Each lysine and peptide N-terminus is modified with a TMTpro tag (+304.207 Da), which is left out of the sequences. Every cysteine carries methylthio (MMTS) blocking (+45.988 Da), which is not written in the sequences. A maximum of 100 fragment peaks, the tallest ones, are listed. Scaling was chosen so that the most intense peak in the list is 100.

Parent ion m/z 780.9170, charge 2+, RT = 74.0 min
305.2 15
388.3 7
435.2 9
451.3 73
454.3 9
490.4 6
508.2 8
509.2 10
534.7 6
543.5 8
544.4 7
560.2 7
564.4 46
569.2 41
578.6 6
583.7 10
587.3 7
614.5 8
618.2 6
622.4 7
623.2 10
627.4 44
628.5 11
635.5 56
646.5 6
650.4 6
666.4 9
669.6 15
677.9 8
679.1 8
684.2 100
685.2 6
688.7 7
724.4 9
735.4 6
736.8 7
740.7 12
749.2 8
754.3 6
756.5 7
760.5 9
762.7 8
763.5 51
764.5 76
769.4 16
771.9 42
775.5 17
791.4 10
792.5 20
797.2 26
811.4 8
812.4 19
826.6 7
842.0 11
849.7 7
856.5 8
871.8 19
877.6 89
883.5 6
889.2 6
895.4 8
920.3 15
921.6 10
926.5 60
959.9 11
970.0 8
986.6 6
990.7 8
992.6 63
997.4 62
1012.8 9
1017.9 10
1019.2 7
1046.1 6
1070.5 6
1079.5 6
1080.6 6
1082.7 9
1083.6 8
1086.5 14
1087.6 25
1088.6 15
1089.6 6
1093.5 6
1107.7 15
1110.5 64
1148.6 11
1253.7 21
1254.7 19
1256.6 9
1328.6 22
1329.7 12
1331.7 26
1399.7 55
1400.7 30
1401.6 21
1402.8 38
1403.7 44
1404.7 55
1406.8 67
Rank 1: CDDLEALK [0.99]
Modified residues: only the fixed ones | Monoisotopic mass: 1559.8184 Da | Error: +0.6 ppm | Share of listed intensity explained: 42% | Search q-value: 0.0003 | Source protein: Integrin beta-1 (ITGB1, P05556) | Species: Homo sapiens | Measured neutral mass: 1559.819 Da | Order not fixed by the main ion series: none
Peak labels: 684.2 = b3; 877.6 = y5; 764.5 = y4; 451.3 = y1; 1110.5 = b7; 992.6 = y6; 997.4 = b6; 926.5 = b5; 635.5 = y3; 564.4 = y2; 771.9 = parent-H2O 2+; 569.2 = b2; 797.2 = b4; 1107.7 = y7; 454.3 = b1; 666.4 = b3-H2O; 685.2 = b3 M+1

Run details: Sample organism: Homo sapiens. Digestion of the proteins employed trypsin. Spectra from Orbitrap Fusion Lumos, fragmentation method CID. Fragment tolerance: 0.5 m/z.